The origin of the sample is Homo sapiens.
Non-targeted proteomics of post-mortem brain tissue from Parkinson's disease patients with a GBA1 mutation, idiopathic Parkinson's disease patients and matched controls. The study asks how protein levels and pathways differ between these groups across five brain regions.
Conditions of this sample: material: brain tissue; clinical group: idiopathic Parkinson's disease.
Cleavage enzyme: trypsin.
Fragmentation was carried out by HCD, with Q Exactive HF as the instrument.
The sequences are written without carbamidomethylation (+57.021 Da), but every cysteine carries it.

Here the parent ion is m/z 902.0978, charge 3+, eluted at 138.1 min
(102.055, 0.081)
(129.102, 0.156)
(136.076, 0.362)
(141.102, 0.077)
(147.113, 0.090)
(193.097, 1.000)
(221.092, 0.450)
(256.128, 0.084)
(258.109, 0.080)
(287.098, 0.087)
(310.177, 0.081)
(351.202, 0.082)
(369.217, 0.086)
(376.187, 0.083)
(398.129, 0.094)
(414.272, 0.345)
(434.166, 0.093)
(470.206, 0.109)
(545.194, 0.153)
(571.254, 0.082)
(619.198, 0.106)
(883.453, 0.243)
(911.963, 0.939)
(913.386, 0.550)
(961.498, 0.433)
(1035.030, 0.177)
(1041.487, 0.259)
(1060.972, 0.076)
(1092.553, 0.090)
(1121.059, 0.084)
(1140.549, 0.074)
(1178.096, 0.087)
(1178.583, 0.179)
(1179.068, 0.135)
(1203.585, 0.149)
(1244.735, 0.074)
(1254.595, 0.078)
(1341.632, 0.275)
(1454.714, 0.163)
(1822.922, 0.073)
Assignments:
ion	m/z
y1 +K	147.113
y2 +Y	310.177
y3 +C	470.206
y4 +T	571.254
y7 +PNM	913.386
y8 +K	1041.487
y9 +V	1140.549
y10 +N	1254.595
y11 +S	1341.632
y12 +I	1454.714
y15^2 +PTI	883.453
y16 +G	1822.922
y16^2	911.963
y17^2 +V	961.498
y18^2 +F	1035.030
y19^2 +N(deam)	1092.553
y20^2 +G	1121.059
b2 +GY	221.092
y1-H2O	129.102
b6-NH3	619.198
a2	193.097
internal GPT	256.128
internal NGN(deam)	287.098
internal GPTI	369.217
internal NGN(deam)F	434.166
immonium E	102.055
immonium Y	136.076
Candidates:
#1 GYENGN(deam)FVGPTIISNVKPNMTCYK [0.65]
#2 GYEN(deam)GNFVGPTIISNVKPNMTCYK [0.35]
The fragments leave the site open.
Species: Homo sapiens